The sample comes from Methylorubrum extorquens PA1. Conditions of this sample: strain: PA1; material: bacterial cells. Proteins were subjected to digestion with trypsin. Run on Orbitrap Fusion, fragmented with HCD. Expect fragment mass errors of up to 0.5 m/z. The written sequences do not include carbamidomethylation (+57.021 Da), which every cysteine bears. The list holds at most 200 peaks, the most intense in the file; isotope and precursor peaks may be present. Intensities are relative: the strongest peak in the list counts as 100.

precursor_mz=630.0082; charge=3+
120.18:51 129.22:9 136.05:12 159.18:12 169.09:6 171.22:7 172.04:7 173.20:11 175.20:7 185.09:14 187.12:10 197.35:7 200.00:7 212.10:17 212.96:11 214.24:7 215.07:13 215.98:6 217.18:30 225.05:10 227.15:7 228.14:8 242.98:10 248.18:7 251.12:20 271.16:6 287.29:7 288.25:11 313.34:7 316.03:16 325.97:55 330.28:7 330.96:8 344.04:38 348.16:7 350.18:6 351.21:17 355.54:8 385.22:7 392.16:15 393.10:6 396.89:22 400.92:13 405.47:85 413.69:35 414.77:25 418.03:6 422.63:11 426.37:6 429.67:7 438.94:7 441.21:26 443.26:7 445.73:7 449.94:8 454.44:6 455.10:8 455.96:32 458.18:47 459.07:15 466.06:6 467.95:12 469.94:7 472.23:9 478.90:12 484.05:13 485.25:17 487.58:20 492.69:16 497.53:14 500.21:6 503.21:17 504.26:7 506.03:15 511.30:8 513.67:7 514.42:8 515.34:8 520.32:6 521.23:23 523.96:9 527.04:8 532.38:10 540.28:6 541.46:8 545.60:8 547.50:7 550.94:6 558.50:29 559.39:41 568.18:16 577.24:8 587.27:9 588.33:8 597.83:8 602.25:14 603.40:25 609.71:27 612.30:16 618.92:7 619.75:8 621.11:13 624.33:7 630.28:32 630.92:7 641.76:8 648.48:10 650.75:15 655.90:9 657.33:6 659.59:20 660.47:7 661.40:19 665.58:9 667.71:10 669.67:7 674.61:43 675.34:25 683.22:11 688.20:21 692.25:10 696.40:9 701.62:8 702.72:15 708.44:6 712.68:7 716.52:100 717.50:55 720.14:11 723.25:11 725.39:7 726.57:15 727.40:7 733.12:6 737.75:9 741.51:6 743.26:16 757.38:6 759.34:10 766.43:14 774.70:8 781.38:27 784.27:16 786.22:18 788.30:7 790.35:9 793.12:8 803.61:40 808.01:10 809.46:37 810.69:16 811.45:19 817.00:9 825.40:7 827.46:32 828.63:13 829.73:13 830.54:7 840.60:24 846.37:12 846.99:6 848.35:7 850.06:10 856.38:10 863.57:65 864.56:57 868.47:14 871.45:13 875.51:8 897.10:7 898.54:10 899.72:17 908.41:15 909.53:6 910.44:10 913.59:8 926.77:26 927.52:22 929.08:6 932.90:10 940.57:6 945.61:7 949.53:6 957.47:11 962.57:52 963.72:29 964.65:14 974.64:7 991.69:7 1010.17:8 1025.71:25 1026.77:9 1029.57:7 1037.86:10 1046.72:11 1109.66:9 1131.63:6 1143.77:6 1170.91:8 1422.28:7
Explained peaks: 175.20 = y1; 659.59 = y6; 716.52 = y7; 863.57 = y8; 962.57 = y9; 511.30 = b4; 612.30 = b5; 827.46 = b7; 1025.71 = b9; 708.44 = b6-H2O; 809.46 = b7-H2O; 120.18 = imm(F); 660.47 = y6 isotope; 717.50 = y7 isotope; 828.63 = b7 isotope; 963.72 = y9 isotope; 1026.77 = b9 isotope
Shortlist:
  HLPYTNTVVFGGVNITR: 99%
Molecular formula: C86H134N24O24
Intensity explained: 18%
Cleavages seen: 8 of 16
Species: Methylorubrum extorquens
Observed mass: 1887.003 Da
Order not fixed by the main ion series: H1-Y4, N6-T7, G12-T16